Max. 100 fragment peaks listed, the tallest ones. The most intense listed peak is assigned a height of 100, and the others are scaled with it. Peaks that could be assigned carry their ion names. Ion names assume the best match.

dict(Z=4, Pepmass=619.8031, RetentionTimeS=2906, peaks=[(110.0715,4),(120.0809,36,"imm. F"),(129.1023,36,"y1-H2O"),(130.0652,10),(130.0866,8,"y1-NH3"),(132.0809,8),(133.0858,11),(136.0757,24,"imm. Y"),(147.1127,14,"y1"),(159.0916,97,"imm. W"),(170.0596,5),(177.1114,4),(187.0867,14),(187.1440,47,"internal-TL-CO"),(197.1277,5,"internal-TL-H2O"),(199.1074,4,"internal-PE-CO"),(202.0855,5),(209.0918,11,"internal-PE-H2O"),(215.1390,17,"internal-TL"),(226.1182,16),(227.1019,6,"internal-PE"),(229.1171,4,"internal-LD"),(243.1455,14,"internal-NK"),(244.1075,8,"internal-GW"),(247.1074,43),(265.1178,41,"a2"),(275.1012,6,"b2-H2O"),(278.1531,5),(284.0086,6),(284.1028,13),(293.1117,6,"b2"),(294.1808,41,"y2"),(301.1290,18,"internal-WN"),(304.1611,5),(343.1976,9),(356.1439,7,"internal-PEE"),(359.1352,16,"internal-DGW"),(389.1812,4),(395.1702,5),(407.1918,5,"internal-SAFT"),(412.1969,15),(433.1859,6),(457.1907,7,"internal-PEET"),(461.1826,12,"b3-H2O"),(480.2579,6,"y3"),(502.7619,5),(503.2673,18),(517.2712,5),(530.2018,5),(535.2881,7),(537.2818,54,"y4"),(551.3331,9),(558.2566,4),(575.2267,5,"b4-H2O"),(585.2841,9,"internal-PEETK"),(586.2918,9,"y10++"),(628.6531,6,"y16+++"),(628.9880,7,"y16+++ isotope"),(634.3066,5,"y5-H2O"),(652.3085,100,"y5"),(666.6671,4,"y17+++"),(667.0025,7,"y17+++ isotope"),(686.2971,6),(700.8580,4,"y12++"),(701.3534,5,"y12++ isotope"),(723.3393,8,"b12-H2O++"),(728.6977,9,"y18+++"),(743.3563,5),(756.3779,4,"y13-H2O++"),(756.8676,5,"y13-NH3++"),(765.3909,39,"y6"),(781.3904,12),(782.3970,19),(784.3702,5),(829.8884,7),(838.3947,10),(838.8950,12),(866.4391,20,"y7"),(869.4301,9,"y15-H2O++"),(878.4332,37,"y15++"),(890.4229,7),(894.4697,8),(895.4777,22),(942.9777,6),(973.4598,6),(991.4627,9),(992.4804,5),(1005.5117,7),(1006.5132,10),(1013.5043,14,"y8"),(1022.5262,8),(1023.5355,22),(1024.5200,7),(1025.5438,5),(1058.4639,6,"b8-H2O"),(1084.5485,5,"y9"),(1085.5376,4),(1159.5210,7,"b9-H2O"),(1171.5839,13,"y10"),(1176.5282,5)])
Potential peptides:
* EYWNKPEETKSAFTLDGWFK (confidence 99%)
Elemental formula: C117H162N26O34
Mass error: +3.5 ppm
Bond coverage: 15 of 19
From protein: Malonate--CoA ligase ACSF3, mitochondrial (ACSF3, Q4G176)
Organism: Homo sapiens
Measured neutral mass: 2475.183 Da
Order not fixed by the main ion series: E1-Y2, P6-E8, T9-K10

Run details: The sample originates from Homo sapiens. Proteolysis: trypsin. Spectra were acquired by HCD fragmentation.